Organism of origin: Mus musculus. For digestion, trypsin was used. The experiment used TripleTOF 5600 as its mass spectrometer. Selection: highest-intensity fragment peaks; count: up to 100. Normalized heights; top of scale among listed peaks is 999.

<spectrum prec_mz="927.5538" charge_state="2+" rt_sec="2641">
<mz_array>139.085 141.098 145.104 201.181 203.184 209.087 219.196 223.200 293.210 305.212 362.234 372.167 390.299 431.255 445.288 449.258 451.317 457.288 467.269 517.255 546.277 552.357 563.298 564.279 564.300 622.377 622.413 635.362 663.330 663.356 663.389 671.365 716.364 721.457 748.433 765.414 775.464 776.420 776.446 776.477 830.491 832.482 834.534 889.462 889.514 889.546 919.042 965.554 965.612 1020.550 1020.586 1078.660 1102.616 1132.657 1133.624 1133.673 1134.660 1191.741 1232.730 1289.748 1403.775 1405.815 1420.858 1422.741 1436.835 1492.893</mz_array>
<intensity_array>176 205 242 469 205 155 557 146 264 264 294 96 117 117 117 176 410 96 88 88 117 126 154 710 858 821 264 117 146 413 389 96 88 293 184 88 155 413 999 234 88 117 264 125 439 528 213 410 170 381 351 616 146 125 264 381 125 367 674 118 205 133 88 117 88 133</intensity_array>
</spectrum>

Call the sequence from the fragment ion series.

The neutral mass calculated from the precursor m/z 927.5538 and charge 2+ is 1853.093 Da.

Start at 19.018 (water plus a proton) and follow the y series from the C-terminus:
y1 451.317: +432.299 = K(+304.21)
y3 622.377: +171.060 = possibly G + N (order not shown)
y4 721.457: +99.080 = V
y5 834.534: +113.077 = L/I
y7 1078.660: +244.126 = possibly F + P, or L/I + M (order not shown)
y8 1191.741: +113.081 = L/I
Final y -> MH+: 662.36 = an unassigned stretch

Here is the b series, read from the N-terminus and starting from a proton (1.007):
b1 362.234: +361.227 = G with the terminal +304.21
b2 449.258: +87.024 = S
b3 564.300: +115.042 = D
b4 663.356: +99.056 = V
b5 776.446: +113.090 = L/I
b6 889.514: +113.068 = L/I
b? 1289.748: +400.234 = an unassigned stretch
b? 1403.775: +114.027 = N
Step from the final b ion to the whole peptide (MH+ - H2O): 432.31 = K(+304.21)

Joining the ladders at b 889.514 and y 834.534: 131.06 = M
Joining the ladders at b 1289.748 and y 622.377: 57.02 = G

The matching sequence is (itraq8)-GSDVIIMLVGNK(itraq8), which has a calculated mass of 1853.091 Da. Telling L from I takes more than these masses.

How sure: very high
Fragment assignments:
y1+: 451.317
y3+: 622.377
y4+: 721.457
y5+: 834.534
y7+: 1078.660
y8+: 1191.741
y10+: 1405.815
y11+: 1492.893
b1+: 362.234
b2+: 449.258
b3+: 564.300
b4+: 663.356
b5+: 776.446
b6+: 889.514
b7+: 1020.586
b8+: 1133.673
b9+: 1232.730
b10+: 1289.748
b11+: 1403.775
b2-H2O+: 431.255
b3-H2O+: 546.277
p-NH3++: 919.042
whole tag: 305.212